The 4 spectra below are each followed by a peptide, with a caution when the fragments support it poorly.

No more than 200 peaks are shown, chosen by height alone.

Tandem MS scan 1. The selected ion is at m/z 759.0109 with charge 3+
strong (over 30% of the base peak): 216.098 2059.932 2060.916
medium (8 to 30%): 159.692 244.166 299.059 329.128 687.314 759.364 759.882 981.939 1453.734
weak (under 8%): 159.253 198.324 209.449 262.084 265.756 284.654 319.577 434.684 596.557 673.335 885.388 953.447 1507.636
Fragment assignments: 244.17 (y2), 673.34 (y6), 1507.64 (y14), 981.94 (y18^2+), 2059.93 (y19), 687.31 (y19^3+), 216.10 (b2), 262.08 (int. TC[Carbamidomethyl])
Putative peptide: SQPPEKTEESPSAPDAPTC[Carbamidomethyl]PK with a sodium ion in place of a proton (+21.982 Da); the site is not settled
Confidence: weak
Also possible: none in contention

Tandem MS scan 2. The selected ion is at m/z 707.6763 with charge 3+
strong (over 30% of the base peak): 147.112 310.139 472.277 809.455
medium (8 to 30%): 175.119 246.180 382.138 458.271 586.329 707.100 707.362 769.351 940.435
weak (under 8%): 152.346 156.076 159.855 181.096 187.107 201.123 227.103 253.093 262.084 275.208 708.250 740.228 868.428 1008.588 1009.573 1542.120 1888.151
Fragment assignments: 147.11 (y1), 246.18 (y2), 472.28 (y4), 940.44 (y8), 181.10 (b2), 310.14 (b3), 769.35 (b7), 868.43 (b8), 187.11 (int. VS), 201.12 (int. VT), 227.10 (int. PE), 262.08 (int. TC[Carbamidomethyl])
Putative peptide: T[Dehydrated]PEVTC[Carbamidomethyl]VVVDVSHEDPEVK
Confidence: very weak
Also possible: TPE[Dehydrated]VTC[Carbamidomethyl]VVVDVSHEDPEVK (very weak)
The peaks do not settle the modification site.

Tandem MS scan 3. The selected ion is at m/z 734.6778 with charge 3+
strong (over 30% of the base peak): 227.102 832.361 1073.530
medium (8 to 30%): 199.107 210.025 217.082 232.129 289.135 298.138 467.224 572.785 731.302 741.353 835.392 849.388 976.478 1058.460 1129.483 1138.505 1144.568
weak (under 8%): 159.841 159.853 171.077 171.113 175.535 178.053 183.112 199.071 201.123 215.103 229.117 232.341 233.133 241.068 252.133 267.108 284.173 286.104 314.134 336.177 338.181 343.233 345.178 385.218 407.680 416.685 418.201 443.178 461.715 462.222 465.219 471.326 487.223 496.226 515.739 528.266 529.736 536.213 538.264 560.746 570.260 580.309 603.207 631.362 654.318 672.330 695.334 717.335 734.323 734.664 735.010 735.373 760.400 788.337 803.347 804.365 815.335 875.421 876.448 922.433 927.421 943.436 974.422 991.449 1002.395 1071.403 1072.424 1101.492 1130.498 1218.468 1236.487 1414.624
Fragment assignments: 343.23 (y3), 471.33 (y4), 631.36 (y5), 760.40 (y6), 875.42 (y7), 976.48 (y8), 1073.53 (y9), 1144.57 (y10), 572.79 (y10^2+), 229.12 (b2), 385.22 (b3), 672.33 (b6), 832.36 (b7), 416.69 (b7^2+), 1058.46 (b9), 529.74 (b9^2+), 1129.48 (b10), 528.27 (y9-H2O^2+), 654.32 (b6-H2O), 815.34 (b7-NH3), 407.68 (b7-H2O^2+), 201.12 (a2), 804.37 (a7), 1101.49 (a10), 171.11 (int. PT-CO), 199.07 (int. TD-H2O), 199.11 (int. PT), 217.08 (int. TD), 227.10 (int. PE), 298.14 (int. PEA), 314.13 (int. PTD), 443.18 (int. PTDE), 603.21 (int. PTDEC[Carbamidomethyl]), 731.30 (int. PTDEC[Carbamidomethyl]K)
Putative peptide: N[Deamidated]LREGTC[Carbamidomethyl]PEAPTDEC[Carbamidomethyl]KPVK
Confidence: very strong
Also possible: none in contention

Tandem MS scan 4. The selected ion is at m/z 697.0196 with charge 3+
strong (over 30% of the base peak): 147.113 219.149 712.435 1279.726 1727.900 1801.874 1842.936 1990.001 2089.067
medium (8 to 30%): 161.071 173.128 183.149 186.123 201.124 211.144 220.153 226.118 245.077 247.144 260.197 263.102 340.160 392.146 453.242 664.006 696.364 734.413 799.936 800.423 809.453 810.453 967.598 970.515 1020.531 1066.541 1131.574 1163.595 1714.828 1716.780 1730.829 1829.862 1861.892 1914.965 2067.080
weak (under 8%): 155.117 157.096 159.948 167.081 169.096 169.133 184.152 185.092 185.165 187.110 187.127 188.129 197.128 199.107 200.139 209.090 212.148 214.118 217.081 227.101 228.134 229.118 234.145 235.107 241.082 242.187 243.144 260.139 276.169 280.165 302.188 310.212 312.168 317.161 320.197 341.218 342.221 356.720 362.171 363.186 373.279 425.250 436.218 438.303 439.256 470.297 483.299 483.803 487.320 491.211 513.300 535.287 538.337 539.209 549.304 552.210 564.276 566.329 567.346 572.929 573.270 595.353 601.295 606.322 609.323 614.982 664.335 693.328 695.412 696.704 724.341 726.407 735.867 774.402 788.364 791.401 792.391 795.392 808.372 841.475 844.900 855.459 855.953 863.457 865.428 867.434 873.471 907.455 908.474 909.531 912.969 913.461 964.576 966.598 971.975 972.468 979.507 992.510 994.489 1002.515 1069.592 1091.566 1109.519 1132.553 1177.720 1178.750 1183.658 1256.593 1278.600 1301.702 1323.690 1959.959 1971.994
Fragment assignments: none made
Putative peptide: not identified

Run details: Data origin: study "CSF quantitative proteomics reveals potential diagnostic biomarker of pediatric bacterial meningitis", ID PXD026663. Derived from Homo sapiens. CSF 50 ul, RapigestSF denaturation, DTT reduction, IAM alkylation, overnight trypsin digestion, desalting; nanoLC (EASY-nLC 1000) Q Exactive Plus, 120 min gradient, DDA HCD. The enzyme used for digestion was trypsin. These are deconvoluted peaks, so an ion of higher charge, the precursor included, can appear at its 1+ m/z.